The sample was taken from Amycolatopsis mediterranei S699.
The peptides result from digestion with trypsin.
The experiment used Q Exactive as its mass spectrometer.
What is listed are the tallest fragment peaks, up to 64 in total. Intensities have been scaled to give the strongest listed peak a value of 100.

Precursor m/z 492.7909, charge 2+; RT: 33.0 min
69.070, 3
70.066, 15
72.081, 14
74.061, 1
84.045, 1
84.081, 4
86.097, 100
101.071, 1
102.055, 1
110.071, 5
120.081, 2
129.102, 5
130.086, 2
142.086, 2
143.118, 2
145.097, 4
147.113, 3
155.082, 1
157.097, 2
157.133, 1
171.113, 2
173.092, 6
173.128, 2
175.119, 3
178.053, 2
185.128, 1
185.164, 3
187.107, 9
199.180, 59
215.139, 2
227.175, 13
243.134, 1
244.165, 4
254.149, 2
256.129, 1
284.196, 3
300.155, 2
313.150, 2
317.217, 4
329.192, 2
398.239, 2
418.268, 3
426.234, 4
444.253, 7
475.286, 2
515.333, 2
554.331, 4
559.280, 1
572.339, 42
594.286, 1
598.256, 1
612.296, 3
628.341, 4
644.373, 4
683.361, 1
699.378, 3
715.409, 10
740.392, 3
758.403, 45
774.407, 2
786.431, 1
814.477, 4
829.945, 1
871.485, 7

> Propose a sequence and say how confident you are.
IIGEPGTGLK (very high, 99%)

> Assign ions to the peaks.
imm. P 70.07 | imm. T 74.06 | imm. E-H2O 84.05 | imm. K-NH3 84.08 | imm. L/I 86.10 | imm. E 102.06 | y1-H2O+ 129.10 | y1-NH3+ 130.09 | internal-IG-CO 143.12 | y1+ 147.11 | internal-PG 155.08 | internal-IG 171.11 | a2+ 199.18 | b2+ 227.18 | internal-PGT 256.13 | b3+ 284.20 | internal-IGE 300.16 | internal-PGTG 313.15 | y3+ 317.22 | y4+ 418.27 | internal-PGTGL 426.23 | y5+ 475.29 | y6-H2O+ 554.33 | y6+ 572.34 | y8-H2O+ 740.39 | y8+ 758.40 | y9+ 871.49